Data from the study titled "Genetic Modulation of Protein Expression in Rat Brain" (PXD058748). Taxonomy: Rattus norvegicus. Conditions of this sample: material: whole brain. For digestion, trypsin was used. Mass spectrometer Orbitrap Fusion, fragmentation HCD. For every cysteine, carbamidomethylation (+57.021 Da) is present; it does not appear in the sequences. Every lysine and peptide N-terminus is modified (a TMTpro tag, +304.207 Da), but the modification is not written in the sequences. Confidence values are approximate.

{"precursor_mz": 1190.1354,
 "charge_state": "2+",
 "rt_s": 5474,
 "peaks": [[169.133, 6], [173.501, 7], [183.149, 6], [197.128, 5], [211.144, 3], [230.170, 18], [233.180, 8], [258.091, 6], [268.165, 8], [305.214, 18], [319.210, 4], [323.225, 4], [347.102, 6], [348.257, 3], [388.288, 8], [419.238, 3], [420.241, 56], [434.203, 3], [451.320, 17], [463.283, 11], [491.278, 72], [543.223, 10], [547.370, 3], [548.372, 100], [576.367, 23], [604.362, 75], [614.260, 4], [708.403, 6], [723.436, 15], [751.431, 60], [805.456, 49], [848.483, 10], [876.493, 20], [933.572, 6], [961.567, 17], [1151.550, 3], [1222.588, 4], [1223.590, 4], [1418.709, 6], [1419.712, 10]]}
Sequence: DAIFPIPVACDAPCPK
Chance of being right: 0.99
Other possibilities: -
Backbone bonds with an ion: 13 of 15 | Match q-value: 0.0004 | Protein: Thrombospondin type-1 domain-containing protein 7A (Thsd7a, F1MA97) | Organism: Rattus norvegicus | Order taken from the database: P7-V8, C10-D11
Fragment ions: 169.133 is internal-PV-CO; 183.149 is internal-PI-CO; 197.128 is internal-PV; 211.144 is internal-PI; 258.091 is internal-PC; 268.165 is internal-PVA; 305.214 is tag ion; 347.102 is internal-ACD; 420.241 is b1; 451.320 is y1; 463.283 is a2; 491.278 is b2; 543.223 is internal-PVACD; 548.372 is y2; 576.367 is a3; 604.362 is b3; 614.260 is internal-PVACDA; 708.403 is y3; 723.436 is a4; 751.431 is b4; 805.456 is y4; 848.483 is b5; 876.493 is y5; 933.572 is a6; 961.567 is b6; 1151.550 is y7; 1222.588 is y8; 1223.590 is y8 13C; 1418.709 is y10; 1419.712 is y10 13C